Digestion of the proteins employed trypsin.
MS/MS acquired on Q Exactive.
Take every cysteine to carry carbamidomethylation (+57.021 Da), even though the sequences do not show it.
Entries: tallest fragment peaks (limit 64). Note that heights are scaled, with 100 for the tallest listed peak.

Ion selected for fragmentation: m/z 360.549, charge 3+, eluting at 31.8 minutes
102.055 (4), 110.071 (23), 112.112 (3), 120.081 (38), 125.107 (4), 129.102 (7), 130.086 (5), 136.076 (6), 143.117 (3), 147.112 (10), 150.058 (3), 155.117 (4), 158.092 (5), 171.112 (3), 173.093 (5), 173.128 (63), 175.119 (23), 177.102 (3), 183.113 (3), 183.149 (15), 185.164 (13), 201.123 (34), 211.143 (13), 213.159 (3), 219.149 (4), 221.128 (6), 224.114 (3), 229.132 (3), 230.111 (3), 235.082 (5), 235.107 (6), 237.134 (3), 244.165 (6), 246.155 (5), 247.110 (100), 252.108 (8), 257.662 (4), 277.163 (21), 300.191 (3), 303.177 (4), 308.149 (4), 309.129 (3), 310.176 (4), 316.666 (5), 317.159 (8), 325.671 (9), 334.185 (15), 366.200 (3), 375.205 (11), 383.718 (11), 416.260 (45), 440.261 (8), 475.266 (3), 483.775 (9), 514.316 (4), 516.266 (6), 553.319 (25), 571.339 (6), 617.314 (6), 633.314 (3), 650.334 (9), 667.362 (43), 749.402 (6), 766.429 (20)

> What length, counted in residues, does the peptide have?
The peptide has 10 residues.

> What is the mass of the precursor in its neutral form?
Computed: 1078.625 Da. Method: (m/z − 1.00728) × 3.

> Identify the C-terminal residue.
R, that is, arginine.

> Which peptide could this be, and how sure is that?
LSLVNHGIAR
Estimated confidence: 0.99

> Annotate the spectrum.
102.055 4 ?
110.071 23 immonium H
112.112 3 ?
120.081 38 ?
125.107 4 ?
129.102 7 ?
130.086 5 ?
136.076 6 ?
143.117 3 internal GI-CO
147.112 10 ?
150.058 3 ?
155.117 4 ?
158.092 5 y1-NH3
171.112 3 internal GI
173.093 5 ?
173.128 63 a2
175.119 23 y1
177.102 3 ?
183.113 3 b2-H2O
183.149 15 ?
185.164 13 internal LV-CO
201.123 34 b2
211.143 13 ?
213.159 3 internal LV
219.149 4 ?
221.128 6 ?
224.114 3 internal NH-CO
229.132 3 y2-NH3
230.111 3 ?
235.082 5 ?
235.107 6 ?
237.134 3 ?
244.165 6 ?
246.155 5 y2
247.110 100 ?
252.108 8 internal NH
257.662 4 ?
277.163 21 y5++
300.191 3 internal SLV
303.177 4 ?
308.149 4 ?
309.129 3 internal NHG
310.176 4 ?
316.666 5 ?
317.159 8 ?
325.671 9 y6-NH3++
334.185 15 y6++
366.200 3 ?
375.205 11 y7-NH3++
383.718 11 y7++
416.260 45 y4
440.261 8 y8++
475.266 3 y9-NH3++
483.775 9 y9++
514.316 4 ?
516.266 6 ?
553.319 25 y5
571.339 6 ?
617.314 6 ?
633.314 3 ?
650.334 9 y6-NH3
667.362 43 y6
749.402 6 y7-NH3
766.429 20 y7